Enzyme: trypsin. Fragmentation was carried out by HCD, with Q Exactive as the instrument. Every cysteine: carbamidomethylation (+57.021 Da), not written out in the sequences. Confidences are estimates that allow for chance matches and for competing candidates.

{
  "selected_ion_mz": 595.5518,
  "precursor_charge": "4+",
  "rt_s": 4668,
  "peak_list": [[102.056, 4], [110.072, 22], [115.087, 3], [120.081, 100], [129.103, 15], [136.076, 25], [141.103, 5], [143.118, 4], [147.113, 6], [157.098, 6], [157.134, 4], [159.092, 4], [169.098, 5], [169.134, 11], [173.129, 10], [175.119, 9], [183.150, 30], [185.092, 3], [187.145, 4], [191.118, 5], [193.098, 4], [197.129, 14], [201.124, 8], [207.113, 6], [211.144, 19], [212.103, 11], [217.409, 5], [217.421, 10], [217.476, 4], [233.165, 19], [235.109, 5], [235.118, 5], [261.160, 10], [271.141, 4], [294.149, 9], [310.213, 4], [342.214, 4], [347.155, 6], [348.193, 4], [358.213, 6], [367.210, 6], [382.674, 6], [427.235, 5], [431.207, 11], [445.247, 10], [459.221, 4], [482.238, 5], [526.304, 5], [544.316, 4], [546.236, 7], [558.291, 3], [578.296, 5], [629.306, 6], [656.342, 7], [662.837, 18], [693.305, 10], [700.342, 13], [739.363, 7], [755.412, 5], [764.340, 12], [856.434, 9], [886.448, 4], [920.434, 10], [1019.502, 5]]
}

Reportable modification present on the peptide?
Yes, the peptide has a diglycine remnant of ubiquitin on K11 and oxidation on M19.

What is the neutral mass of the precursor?
2378.178 Da; that is (m/z − 1.00728) times 4.

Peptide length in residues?
The peptide is 20 residues long.

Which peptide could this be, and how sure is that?
#1 VPLFSPNFSEK[+114.0429]VGVAFDHM[+15.9949]K - firm

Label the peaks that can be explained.
y1 +K 147.113
y2 +M[+15.9949] 294.149
y3 +H 431.207
y4 +D 546.236
y5 +F 693.305
y5++ 347.155
y6 +A 764.340
y6++ 382.674
y8 +GV 920.434
y9 +V 1019.502
y12++ +SEK[+114.0429] 739.363
b2 +VP 197.129
b3 +L 310.213
b5 +FS 544.316
b7 +PN 755.412
y1-H2O 129.103
y3-CH4SO 367.210
y4-CH4SO 482.238
y5-CH4SO 629.306
y6-CH4SO 700.342
y8-CH4SO 856.434
b5-H2O 526.304
a2 169.134
VG internal 157.098
PL-CO internal 183.150
SP internal 185.092
FS-CO internal 207.113
PL internal 211.144
PN internal 212.103
LF-CO internal 233.165
FS internal 235.109
LF internal 261.160
K[+114.0429]V internal 342.214
LFS internal 348.193
PLF internal 358.213
PLFS internal 445.247
SEK[+114.0429] internal 459.221
SEK[+114.0429]V internal 558.291
PLFSPN internal 656.342
immonium E 102.056
immonium H 110.072
immonium F 120.081

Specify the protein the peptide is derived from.
Zinc phosphodiesterase ELAC protein 2 (ELAC2, Q9BQ52), residues 732 to 751.

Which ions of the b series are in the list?
b2, b3, b5 and b7.

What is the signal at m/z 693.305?
The signal at m/z 693.305 is annotated y5: the last 5 residues (FDHMK), charge 1+.